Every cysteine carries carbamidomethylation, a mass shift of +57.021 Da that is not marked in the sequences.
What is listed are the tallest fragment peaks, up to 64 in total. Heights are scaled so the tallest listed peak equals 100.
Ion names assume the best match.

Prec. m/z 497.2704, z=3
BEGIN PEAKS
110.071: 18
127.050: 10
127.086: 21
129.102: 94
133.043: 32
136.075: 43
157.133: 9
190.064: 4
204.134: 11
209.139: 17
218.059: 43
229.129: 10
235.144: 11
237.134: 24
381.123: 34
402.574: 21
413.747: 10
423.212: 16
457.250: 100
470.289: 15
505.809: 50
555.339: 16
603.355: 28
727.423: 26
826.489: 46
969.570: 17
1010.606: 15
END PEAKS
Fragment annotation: 204.134 -> y2 | 727.423 -> y7 | 826.489 -> y8 | 413.747 -> y8++ | 470.289 -> y9++ | 1010.606 -> y10 | 505.809 -> y10++ | 555.339 -> y11++ | 218.059 -> b2 | 381.123 -> b3 | 129.102 -> y1-H2O | 133.043 -> a1 | 190.064 -> a2 | 136.075 -> imm(Y)
Putative peptide: CGYVAIVGRPNVGK, 99%
Modified residues: only the fixed ones
Chemical formula: C65H108N20O18S
Calculated monoisotopic mass: 1488.7871 Da
Cleavages seen: 7 of 13
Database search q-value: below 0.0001

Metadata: Sampled organism(s): Pseudomonas putida KT2440. The sample: strain: PaW85 (KT2440 isogenic); material: whole cells; genotype: rluA deletion; medium: M9 glucose + casamino acids; time: mid-log phase. Proteins were proteolysed with trypsin. The experiment used LTQ Orbitrap XL as its mass spectrometer.